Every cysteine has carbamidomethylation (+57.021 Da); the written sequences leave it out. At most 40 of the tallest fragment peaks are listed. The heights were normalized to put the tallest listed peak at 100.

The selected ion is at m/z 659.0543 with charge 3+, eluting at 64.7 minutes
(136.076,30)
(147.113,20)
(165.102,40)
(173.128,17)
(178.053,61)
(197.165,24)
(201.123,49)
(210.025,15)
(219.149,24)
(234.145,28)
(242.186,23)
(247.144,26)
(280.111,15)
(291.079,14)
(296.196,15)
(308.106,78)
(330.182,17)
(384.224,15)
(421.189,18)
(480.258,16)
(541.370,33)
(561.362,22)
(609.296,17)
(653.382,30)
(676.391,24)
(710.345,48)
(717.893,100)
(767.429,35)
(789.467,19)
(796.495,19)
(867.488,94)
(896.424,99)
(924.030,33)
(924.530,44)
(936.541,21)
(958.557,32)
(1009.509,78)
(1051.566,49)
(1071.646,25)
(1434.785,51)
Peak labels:
717.893	y13++
867.488	y16++
1434.785	y13
201.123	internal TV
1051.566	y9
924.530	y17++ M+1
767.429	y14++
924.030	y17++
541.370	b5
653.382	p-NH3+++
234.145	y2
676.391	y6
242.186	b2
561.362	y5
936.541	y8
147.113	y1
789.467	y7
796.495	b8
173.128	internal TV-CO
330.182	y6-NH3++
296.196	internal VVP
384.224	internal PSAK
Putative IDs: {"KITVVPSAKDFIDLTLSK": "near certain"}
Modifications: none; Molecular formula: C91H155N21O27; Error: +0.5 ppm; Bonds covered: 12 of 17; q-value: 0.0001; Taxon: Homo sapiens; Observed mass: 1974.141 Da; Residues the ladder does not order: T3-V4, P6-A8, L14-L16

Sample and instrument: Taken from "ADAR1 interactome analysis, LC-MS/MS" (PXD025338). The sample material stems from Homo sapiens. The protease here was trypsin. Spectra were recorded on Q Exactive using HCD fragmentation.